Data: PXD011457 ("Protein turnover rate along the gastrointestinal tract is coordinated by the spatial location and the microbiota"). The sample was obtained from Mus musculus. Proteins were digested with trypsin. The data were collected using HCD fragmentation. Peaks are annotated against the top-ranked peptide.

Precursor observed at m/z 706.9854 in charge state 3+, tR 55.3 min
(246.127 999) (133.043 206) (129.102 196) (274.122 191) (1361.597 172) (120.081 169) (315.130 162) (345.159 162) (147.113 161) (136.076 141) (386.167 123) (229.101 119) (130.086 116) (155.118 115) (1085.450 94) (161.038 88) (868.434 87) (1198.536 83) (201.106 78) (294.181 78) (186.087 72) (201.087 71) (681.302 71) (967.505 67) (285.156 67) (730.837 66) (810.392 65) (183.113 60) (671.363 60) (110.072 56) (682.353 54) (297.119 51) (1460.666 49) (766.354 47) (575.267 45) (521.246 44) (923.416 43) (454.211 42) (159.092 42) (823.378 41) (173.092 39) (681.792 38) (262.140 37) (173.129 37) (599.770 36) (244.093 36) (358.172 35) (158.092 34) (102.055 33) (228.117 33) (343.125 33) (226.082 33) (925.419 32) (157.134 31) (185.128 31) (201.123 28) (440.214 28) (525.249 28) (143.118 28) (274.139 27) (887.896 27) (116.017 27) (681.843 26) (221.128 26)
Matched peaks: 147.113 -> y1+ +K | 294.181 -> y2+ +F | 454.211 -> y3+ +C(cam) | 525.249 -> y4+ +A | 810.392 -> y6+ +RE | 925.419 -> y7+ +D | 1085.450 -> y8+ +C(cam) | 1198.536 -> y9+ +L | 599.770 -> y9++ | 1361.597 -> y10+ +Y | 681.302 -> y10++ | 1460.666 -> y11+ +V | 730.837 -> y11++ | 766.354 -> y12++ +A | 823.378 -> y13++ +N | 887.896 -> y14++ +E | 923.416 -> y15++ +A | 274.122 -> b2+ +C(cam)L | 345.159 -> b3+ +A | 129.102 -> y1-H2O+ | 130.086 -> y1-NH3+ | 133.043 -> a1+ | 246.127 -> a2+ | 157.134 -> int. LA-CO | 158.092 -> int. NA-CO | 173.092 -> int. AE-CO | 185.128 -> int. LA | 186.087 -> int. NA | 201.087 -> int. AE | 226.082 -> int. EN-H2O | 244.093 -> int. EN | 285.156 -> int. NAV | 297.119 -> int. AEN-H2O | 315.130 -> int. AEN | 386.167 -> int. AENA | 102.055 -> imm(E) | 120.081 -> imm(F) | 136.076 -> imm(Y)
Rank 1: C(cam)LAENAVYLC(cam)DREAC(cam)FK - almost certain
PTMs: carbamidomethylation on C1, carbamidomethylation on C10 and carbamidomethylation on C15
Monoisotopic mass: 2117.9333 Da
Protein's organism: Mus musculus
Order not fixed by the main ion series: C1-L2, R12-E13